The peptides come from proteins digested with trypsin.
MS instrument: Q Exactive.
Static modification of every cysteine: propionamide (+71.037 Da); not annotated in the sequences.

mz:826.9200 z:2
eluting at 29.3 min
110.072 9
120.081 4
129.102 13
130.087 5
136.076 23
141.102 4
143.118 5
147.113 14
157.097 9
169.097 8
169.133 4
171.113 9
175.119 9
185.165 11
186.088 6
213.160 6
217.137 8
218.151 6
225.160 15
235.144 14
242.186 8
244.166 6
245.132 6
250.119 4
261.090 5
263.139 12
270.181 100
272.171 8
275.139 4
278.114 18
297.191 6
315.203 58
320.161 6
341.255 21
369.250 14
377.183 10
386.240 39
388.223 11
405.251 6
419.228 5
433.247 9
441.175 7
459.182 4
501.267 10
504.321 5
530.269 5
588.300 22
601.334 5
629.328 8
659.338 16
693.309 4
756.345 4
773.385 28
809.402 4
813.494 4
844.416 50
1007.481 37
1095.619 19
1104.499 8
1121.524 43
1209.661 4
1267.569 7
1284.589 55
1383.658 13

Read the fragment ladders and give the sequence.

Neutral mass 1651.825 Da (precursor m/z 826.9200, 2+).

y ions read from the C-terminal end; the starting point is water plus a proton (19.018):
y1 147.113: +128.095 = K
y2 218.151: +71.038 = A
y3 315.203: +97.052 = P
y4 386.240: +71.037 = A
y5 501.267: +115.027 = D
y6 588.300: +87.033 = S
y7 659.338: +71.038 = A
y8 773.385: +114.047 = N
y9 844.416: +71.031 = A
y10 1007.481: +163.065 = Y
y11 1121.524: +114.043 = N
y12 1284.589: +163.065 = Y
y13 1383.658: +99.069 = V
MH+ minus the last y ion: 269.17 = possibly L/I + R (order not shown)

Series: b; read from: N-terminus; start: a proton (1.007):
b? 157.097: +156.090 = possibly R, or G + V (order not shown)
b? 270.181: +113.084 = L/I
b? 369.250: +99.069 = V

So far the sequence reads [gap 156.090]LVYNYANASDAPAK, with masses in place of the unread parts. I and L are not distinguished.

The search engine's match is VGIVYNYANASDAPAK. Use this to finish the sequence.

VG weighs 156.090, for the gap of 156.090.
Its calculated mass is 1651.821 Da, and the precursor gives 1651.825.

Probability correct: 0.99
Peak annotations: 270.181 = b(3), 315.203 = y(3), 1284.589 = y(12), 844.416 = y(9), 1121.524 = y(11), 386.240 = y(4), 1007.481 = y(10), 773.385 = y(8), 136.076 = imm. Y, 588.300 = y(6), 341.255 = a(4), 278.114 = int. YN, 659.338 = y(7), 235.144 = int. VY-CO, 369.250 = b(4), 147.113 = y(1), 129.102 = a(2), 1383.658 = y(13), 263.139 = int. VY, 185.165 = int. IV-CO, 501.267 = y(5), 377.183 = int. VYN, 157.097 = b(2), 171.113 = int. GI, 433.247 = int. GIVY, 169.097 = int. AP, 242.186 = a(3), 629.328 = b(6)-NH3, 1104.499 = y(11)-NH3, 1267.569 = y(12)-NH3, 441.175 = int. YNY, 297.191 = y(3)-H2O, 213.160 = int. IV, 218.151 = y(2), 186.088 = int. AN, 130.087 = y(1)-NH3, 143.118 = int. GI-CO, 250.119 = int. YN-CO, 141.102 = int. AP-CO